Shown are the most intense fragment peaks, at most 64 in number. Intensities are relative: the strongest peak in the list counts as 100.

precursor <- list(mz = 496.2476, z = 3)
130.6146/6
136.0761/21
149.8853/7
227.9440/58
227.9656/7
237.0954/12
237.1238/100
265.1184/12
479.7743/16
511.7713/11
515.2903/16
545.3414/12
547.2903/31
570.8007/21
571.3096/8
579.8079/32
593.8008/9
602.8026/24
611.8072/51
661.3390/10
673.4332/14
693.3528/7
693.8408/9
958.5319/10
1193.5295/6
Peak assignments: 136.0761 is imm(Y), 237.1238 is a2, 265.1184 is b2, 511.7713 is y8(2+), 515.2903 is y9-CH4SO(2+), 545.3414 is y4, 547.2903 is y9(2+), 579.8079 is y10-CH4SO(2+), 602.8026 is y10-H2O(2+), 611.8072 is y10(2+), 661.3390 is y11-CH4SO(2+), 673.4332 is y5, 693.3528 is y11(2+), 958.5319 is y8-CH4SO
Potential peptides:
1. TYEASM[Oxidation]DKLREK: 0.99
PTMs: oxidation on M6; Calculated mass: 1485.7133 Da; Bond coverage: 6 of 11; Measured neutral mass: 1485.721 Da; Residues the ladder does not order: S5-D7, L9-K12

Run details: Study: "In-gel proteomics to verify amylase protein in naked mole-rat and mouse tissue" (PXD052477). Organisms in this study: Mus musculus and Heterocephalus glaber. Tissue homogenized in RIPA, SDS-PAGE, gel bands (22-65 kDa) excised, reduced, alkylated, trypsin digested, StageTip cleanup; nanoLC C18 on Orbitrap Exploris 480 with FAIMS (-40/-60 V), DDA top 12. The sample: extract: in-gel tryptic digest. Proteins were proteolysed with trypsin. Spectra from Orbitrap Exploris 480, fragmentation method HCD.